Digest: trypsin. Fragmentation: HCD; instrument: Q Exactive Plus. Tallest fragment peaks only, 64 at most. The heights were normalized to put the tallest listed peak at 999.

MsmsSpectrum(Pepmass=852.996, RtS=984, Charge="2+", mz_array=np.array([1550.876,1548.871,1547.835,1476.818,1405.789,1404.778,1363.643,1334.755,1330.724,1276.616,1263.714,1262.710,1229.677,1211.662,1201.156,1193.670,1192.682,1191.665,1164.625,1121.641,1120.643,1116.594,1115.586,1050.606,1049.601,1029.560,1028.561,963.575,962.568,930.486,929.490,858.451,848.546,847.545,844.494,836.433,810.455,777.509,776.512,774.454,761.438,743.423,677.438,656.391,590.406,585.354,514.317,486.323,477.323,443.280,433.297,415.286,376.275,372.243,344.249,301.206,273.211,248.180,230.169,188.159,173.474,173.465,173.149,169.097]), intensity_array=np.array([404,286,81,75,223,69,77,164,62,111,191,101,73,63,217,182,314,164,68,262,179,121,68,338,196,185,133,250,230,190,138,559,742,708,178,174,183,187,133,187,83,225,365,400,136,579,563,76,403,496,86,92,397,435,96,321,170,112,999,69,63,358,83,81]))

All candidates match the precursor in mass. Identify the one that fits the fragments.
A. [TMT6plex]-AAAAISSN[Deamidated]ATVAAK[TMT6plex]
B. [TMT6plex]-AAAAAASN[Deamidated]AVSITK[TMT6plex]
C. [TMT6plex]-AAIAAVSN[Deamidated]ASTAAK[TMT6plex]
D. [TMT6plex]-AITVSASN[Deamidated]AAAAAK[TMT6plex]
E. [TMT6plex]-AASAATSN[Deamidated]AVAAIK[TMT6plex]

Option: B; peptide: [TMT6plex]-AAAAAASN[Deamidated]AVSITK[TMT6plex]. Matches among the b and y ions: 8 for A, 23 for B, 4 for C, 4 for D and 4 for E.

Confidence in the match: 99%
Assigned peaks: y1 at 376.275 | y2 at 477.323 | y3 at 590.406 | y4 at 677.438 | y5 at 776.512 | y6 at 847.545 | y7 at 962.568 | y8 at 1049.601 | y9 at 1120.643 | y10 at 1191.665 | y11 at 1262.710 | y13 at 1404.778 | b1 at 301.206 | b2 at 372.243 | b3 at 443.280 | b4 at 514.317 | b5 at 585.354 | b6 at 656.391 | b7 at 743.423 | b8 at 858.451 | b9 at 929.490 | b10 at 1028.561 | b11 at 1115.586 | a1 at 273.211 | a2 at 344.249 | a3 at 415.286 | a4 at 486.323 | tag ion at 230.169 | y6 M+1 at 848.546 | y7 M+1 at 963.575